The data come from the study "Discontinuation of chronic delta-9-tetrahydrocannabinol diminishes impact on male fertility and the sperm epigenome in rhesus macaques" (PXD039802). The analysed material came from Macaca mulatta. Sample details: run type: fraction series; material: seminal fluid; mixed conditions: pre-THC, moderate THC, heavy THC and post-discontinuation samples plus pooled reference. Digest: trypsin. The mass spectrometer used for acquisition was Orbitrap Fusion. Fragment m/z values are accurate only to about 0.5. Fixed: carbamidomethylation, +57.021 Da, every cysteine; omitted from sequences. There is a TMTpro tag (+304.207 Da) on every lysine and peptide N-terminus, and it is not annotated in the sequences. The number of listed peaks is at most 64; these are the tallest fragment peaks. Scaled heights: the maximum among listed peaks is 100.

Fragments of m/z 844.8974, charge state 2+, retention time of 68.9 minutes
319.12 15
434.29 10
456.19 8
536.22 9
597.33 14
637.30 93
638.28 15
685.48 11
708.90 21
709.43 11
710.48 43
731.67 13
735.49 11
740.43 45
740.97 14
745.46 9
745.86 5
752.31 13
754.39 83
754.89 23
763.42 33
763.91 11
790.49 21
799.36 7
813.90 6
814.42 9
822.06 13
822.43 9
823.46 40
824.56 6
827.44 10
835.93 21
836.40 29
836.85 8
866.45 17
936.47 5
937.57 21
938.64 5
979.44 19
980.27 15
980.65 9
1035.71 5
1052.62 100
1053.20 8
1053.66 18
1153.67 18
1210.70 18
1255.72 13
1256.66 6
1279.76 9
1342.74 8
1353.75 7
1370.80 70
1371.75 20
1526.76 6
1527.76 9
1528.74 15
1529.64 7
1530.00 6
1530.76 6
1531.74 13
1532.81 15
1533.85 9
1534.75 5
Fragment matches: y2 = 319.12; b1 = 434.29; y4 = 536.22; b2 = 597.33; y5 = 637.30; y5 isotope = 638.28; b3 = 710.48; y6 = 752.31; b10++ = 754.39; b4 = 823.46; b4 isotope = 824.56; precursor-H2O++ = 835.93; y7 = 866.45; b5 = 937.57; b5 isotope = 938.64; y8 = 979.44; y8 isotope = 980.27; b6-NH3 = 1035.71; b6 = 1052.62; b7 = 1153.67; b8 = 1210.70; y10 = 1255.72; y10 isotope = 1256.66; a9 = 1342.74; b9-NH3 = 1353.75; b9 = 1370.80; b9 isotope = 1371.75
First choice: EYILNDTGCHY
Confidence in the match: very strong
PTMs: only the fixed ones
Chemical formula: C68[13C]7H110N16[15N]2O24S
Matched intensity: 60%
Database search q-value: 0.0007
Neutral mass: 1687.780 Da
Cleavage: one end was not made by the enzyme
Residues whose order the peaks leave open: none